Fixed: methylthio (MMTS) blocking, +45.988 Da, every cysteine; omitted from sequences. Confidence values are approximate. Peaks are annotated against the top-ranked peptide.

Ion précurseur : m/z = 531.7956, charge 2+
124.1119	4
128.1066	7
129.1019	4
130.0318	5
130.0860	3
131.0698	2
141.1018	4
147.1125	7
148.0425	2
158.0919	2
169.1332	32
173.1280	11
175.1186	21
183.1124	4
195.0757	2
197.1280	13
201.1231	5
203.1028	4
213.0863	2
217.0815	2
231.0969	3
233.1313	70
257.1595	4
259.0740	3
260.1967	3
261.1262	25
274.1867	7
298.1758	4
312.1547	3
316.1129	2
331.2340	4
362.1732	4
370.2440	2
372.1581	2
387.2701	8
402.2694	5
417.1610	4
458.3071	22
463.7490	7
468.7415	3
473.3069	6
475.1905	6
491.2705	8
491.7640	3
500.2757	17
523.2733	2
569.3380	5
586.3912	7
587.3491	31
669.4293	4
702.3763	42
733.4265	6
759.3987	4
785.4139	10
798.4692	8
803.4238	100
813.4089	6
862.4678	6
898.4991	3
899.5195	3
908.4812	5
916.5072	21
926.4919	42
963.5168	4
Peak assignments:
mz,ion
147.1125,y1 +K
260.1967,y2 +L
331.2340,y3 +A
402.2694,y4 +A
473.3069,y5 +A
586.3912,y6 +L
733.4265,y7 +M[Oxidation]
862.4678,y8 +E
963.5168,y9 +T
201.1231,b2 +VT
129.1019,y1-H2O
130.0860,y1-NH3
669.4293,y7-CH4SO
798.4692,y8-CH4SO
899.5195,y9-CH4SO
183.1124,b2-H2O
312.1547,b3-H2O
173.1280,a2
Peptide: VTEM[Oxidation]LAAALK (prob. 0.90)
Modifications: oxidation on M4
Molecular formula: C46H83N11O15S
Mass error: -2.3 ppm
Share of listed intensity explained: 14%
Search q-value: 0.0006
Neutral mass: 1061.577 Da
Probably mixed in: M[Oxidation]LTDEALVR (2+), giving y1 175.1186, b2 261.1262, y2 274.1867, b3 362.1732, y3 387.2701, y4 458.3071, y5 587.3491, y6 702.3763, y7 803.4238, y8 916.5072

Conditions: The analysed material came from Marchantia polymorpha. Enzyme used for proteolysis: trypsin. Recorded with HCD fragmentation (instrument: Orbitrap Exploris 480).